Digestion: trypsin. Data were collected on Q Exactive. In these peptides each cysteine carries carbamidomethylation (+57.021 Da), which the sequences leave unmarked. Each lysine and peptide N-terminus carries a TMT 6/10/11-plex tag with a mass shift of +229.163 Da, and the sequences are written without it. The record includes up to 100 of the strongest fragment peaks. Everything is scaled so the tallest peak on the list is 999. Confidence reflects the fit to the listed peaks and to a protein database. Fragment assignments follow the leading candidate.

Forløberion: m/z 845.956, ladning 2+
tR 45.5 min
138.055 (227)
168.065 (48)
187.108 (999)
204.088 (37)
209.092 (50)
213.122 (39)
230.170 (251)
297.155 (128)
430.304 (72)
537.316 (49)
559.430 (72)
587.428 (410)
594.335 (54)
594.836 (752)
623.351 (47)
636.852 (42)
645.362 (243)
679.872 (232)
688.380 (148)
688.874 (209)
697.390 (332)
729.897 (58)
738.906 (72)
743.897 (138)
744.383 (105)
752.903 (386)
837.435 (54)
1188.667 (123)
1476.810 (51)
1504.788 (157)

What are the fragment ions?
187.108 is y2+; 587.428 is b1+; 537.316 is b7++; 1188.667 is b8+; 594.836 is b8++; 645.362 is b9++; 688.874 is b10++; 1504.788 is b11+; 752.903 is b11++; 297.155 is y3-H2O+; 636.852 is b9-NH3++; 679.872 is b10-H2O++; 743.897 is b11-H2O++; 744.383 is b11-NH3++; 559.430 is a1+; 1476.810 is a11+; 837.435 is prec-NH3++; 230.170 is cleaved tag

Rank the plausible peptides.
#1 KPSGSSADTSQPA | 0.99

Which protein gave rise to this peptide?
Inter-alpha-trypsin inhibitor heavy chain 4 (ITIH4, A0ABI7XZM6), residues 766 to 778.